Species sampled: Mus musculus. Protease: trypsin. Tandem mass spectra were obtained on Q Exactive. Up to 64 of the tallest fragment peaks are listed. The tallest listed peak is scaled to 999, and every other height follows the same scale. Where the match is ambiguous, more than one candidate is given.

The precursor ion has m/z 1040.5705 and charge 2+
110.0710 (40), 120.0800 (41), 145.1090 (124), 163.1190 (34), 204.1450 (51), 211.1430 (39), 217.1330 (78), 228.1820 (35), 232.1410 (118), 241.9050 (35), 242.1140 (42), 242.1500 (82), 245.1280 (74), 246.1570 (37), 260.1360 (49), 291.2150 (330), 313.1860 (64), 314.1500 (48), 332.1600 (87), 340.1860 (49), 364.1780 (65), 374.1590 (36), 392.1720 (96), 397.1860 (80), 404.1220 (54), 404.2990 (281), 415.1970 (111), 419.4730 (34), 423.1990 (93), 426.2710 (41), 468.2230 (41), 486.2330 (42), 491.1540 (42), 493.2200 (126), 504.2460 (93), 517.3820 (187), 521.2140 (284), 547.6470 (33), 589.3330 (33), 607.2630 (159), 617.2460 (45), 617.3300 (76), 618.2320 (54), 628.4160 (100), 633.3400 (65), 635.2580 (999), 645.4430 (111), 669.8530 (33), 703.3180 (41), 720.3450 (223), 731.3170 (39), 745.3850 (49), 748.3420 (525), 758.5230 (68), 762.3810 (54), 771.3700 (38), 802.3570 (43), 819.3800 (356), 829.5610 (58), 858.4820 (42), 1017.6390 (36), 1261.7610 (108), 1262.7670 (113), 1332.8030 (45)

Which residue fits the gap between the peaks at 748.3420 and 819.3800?
Gap: 71.0380 | Match: alanine (A) | Residue mass: 71.0371

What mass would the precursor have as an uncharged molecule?
2079.126 Da, obtained as 2 × (m/z − 1.00728).

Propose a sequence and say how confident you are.
1. (itraq4)-SC(cam)ENLAPFSTALQLLK(itraq4) | near certain

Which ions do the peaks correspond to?
635.26 b(4), 748.34 b(5), 819.38 b(6), 291.22 y(1), 521.21 b(3), 404.30 y(2), 720.35 a(5), 517.38 y(3), 607.26 a(4), 493.22 a(3), 145.11 intact tag, 232.14 b(1), 1262.77 y(10) isotope, 645.44 y(4), 1261.76 y(10), 628.42 y(4)-NH3, 392.17 b(2), 504.25 internal-PFSTA, 332.16 internal-PFS, 242.15 internal-LQ, 217.13 internal-PF-CO, 617.33 internal-PFSTAL, 245.13 internal-PF, 758.52 y(5), 364.18 a(2), 313.19 internal-ALQ, 829.56 y(6), 404.12 internal-C(cam)EN, 618.23 b(4)-NH3, 204.15 a(1), 314.15 internal-PFS-H2O, 1332.80 y(11), 617.25 b(4)-H2O, 802.36 b(6)-NH3, 426.27 internal-ALQL, 120.08 Imm-F, 731.32 b(5)-NH3, 374.16 b(2)-H2O, 1017.64 y(8)

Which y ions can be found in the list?
y1, y2, y3, y4, y5, y6, y8, y10 and y11.

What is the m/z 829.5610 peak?
The ion observed at m/z 829.5610 is y(6). It represents the last 6 residues (ALQLLK), charge 1+.